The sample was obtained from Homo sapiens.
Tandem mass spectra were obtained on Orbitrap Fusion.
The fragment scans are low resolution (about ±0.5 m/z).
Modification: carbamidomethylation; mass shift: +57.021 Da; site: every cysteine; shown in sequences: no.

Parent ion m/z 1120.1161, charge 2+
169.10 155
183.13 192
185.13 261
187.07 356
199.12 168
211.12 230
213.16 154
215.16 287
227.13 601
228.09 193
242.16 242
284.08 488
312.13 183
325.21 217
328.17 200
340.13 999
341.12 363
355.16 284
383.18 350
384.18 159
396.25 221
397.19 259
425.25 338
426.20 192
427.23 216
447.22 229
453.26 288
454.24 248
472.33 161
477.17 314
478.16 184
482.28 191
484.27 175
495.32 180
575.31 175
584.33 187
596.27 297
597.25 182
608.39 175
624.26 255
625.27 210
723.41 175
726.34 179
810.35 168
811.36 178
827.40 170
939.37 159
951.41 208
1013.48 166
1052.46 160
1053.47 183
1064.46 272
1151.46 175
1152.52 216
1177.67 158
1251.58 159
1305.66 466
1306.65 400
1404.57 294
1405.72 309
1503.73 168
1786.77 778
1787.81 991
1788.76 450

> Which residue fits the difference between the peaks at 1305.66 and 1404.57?
The spacing of 98.91 matches valine (V), whose residue mass is 99.07.

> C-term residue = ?
The residue is arginine (R).

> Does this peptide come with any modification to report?
Yes, this peptide has a heavy SILAC label on R20.

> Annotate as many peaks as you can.
183.13 is a2, 185.13 is y1, 211.12 is b2, 284.08 is y2, 312.13 is a3, 340.13 is b3, 425.25 is a4, 447.22 is y3, 453.26 is b4, 951.41 is y7, 1064.46 is y8, 1177.67 is y9, 1305.66 is y11, 1306.65 is y11 13C, 1404.57 is y12, 1405.72 is y12 13C, 1503.73 is y13, 1786.77 is y16, 1787.81 is y16 13C

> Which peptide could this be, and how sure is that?
IPEIPADVVGALLFLEDYVR[Label:13C(6)15N(4)] (very strong, 99%)

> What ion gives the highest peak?
That peak, m/z 340.13, is b3: the first 3 residues (IPE), charge 1+.